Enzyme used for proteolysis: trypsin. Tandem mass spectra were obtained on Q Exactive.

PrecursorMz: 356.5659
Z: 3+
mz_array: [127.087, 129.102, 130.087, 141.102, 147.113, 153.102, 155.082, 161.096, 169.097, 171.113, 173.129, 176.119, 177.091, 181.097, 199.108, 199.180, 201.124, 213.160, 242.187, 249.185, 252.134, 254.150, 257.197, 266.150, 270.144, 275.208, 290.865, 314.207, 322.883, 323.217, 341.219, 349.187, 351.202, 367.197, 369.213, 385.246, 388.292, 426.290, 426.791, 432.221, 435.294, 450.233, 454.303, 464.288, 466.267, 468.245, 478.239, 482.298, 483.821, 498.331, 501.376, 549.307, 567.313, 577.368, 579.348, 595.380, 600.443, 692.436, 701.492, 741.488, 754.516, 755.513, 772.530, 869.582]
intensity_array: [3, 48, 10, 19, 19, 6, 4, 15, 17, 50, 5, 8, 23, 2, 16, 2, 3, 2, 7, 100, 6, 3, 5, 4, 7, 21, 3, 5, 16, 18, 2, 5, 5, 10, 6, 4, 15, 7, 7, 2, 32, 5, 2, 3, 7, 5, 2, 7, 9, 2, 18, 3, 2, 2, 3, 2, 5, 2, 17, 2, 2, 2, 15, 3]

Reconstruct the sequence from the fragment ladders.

The 3+ precursor at m/z 356.5659 corresponds to a neutral mass of 1066.676 Da.

From the C-terminus, the y series, with water plus one proton (19.018) as its origin:
y1 147.113: +128.095 = K
y2 275.208: +128.095 = K
y3 388.292: +113.084 = L/I
y4 501.376: +113.084 = L/I
y5 600.443: +99.067 = V
y6 701.492: +101.049 = T
y7 772.530: +71.038 = A
y8 869.582: +97.052 = P
Taking the last y ion from MH+ leaves 198.10 = a mass that would fit P + T

b ladder (N-terminus first), start = proton (1.007):
b2 199.108: +198.101 = a mass that would fit P + T
b4 367.197: +168.089 = a mass that would fit A + P
b5 468.245: +101.048 = T
b6 567.313: +99.068 = V

These singly charged ions give only part of the sequence: [198.101]PATVLLKK. Each L may be isoleucine.

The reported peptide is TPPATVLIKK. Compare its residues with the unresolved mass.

198.101 = TP (calculated 198.100)
Calculated mass 1066.675 Da; observed 1066.676 Da.

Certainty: 0.99
Peaks accounted for: 147.11 (y1) | 275.21 (y2) | 388.29 (y3) | 501.38 (y4) | 600.44 (y5) | 701.49 (y6) | 772.53 (y7) | 869.58 (y8) | 435.29 (y8++) | 483.82 (y9++) | 322.88 (y9+++) | 199.11 (b2) | 367.20 (b4) | 468.25 (b5) | 567.31 (b6) | 129.10 (y1-H2O) | 130.09 (y1-NH3) | 257.20 (y2-H2O) | 754.52 (y7-H2O) | 426.29 (y8-H2O++) | 181.10 (b2-H2O) | 349.19 (b4-H2O) | 450.23 (b5-H2O) | 549.31 (b6-H2O) | 171.11 (a2) | 141.10 (internal PA-CO) | 169.10 (internal PA) | 173.13 (internal TV-CO) | 201.12 (internal TV) | 213.16 (internal VL) | 242.19 (internal IK) | 252.13 (internal PAT-H2O) | 266.15 (internal PPA) | 270.14 (internal PAT) | 314.21 (internal TVL) | 369.21 (internal PATV) | 385.25 (internal ATVL) | 466.27 (internal PPATV) | 482.30 (internal PATVL) | 579.35 (internal PPATVL) | 595.38 (internal PATVLI) | 323.22 (y9+++ isotope)